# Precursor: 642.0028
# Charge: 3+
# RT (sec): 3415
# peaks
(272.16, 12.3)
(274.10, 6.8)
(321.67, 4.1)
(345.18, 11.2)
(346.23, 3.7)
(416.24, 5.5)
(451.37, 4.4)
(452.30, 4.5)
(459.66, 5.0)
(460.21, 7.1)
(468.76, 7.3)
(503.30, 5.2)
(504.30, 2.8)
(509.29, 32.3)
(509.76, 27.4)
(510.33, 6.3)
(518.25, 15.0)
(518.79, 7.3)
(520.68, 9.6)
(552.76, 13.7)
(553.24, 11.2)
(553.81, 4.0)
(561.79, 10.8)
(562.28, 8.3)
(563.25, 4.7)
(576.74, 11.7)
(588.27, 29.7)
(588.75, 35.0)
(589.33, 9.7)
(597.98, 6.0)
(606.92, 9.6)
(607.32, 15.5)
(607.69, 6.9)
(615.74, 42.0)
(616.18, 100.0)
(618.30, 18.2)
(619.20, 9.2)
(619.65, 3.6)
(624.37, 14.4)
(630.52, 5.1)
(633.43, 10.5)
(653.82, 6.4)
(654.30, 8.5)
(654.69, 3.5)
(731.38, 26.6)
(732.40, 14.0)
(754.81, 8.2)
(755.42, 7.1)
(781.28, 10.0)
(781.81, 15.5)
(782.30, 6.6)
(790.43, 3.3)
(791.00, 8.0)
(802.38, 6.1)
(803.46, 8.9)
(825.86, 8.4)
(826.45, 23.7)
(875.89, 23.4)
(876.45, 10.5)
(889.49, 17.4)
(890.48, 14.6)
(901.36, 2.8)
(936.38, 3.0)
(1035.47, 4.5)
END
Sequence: [TMTpro]-QGSEETVSAIDSAAVR
Estimated confidence: 90%
Could also be: nothing close
Monoisotopic mass: 1922.9870 Da
Mass error: -0.2 ppm
Cleavages seen: 10 of 15
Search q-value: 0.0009
Protein: Zinc protease (KY5_5974, A0A291QHB9)
Residues: 182-197
Observed mass: 1922.987 Da
Order taken from the database: Q1-T6
Ion assignments: [(274.10, "y2"), (345.18, "y3"), (416.24, "y4"), (503.30, "y5"), (552.76, "b8-H2O++"), (561.79, "b8++"), (588.75, "b9-H2O++"), (618.30, "y6"), (619.20, "y6 13C"), (654.30, "b10++"), (731.38, "y7"), (732.40, "y7 13C"), (754.81, "b12++"), (790.43, "b13++"), (802.38, "y8"), (825.86, "b14++"), (875.89, "b15++"), (889.49, "y9"), (936.38, "b6"), (1035.47, "b7")]

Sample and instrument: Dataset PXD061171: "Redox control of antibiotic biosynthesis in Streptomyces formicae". Organism(s): Streptomyces formicae. Sample conditions: material: whole-cell biomass; medium: SFM agar; time: 5 days growth. Digestion of the proteins employed trypsin. Spectra were acquired by CID fragmentation; the instrument was Orbitrap Eclipse. Fragment m/z values are accurate only to about 0.5.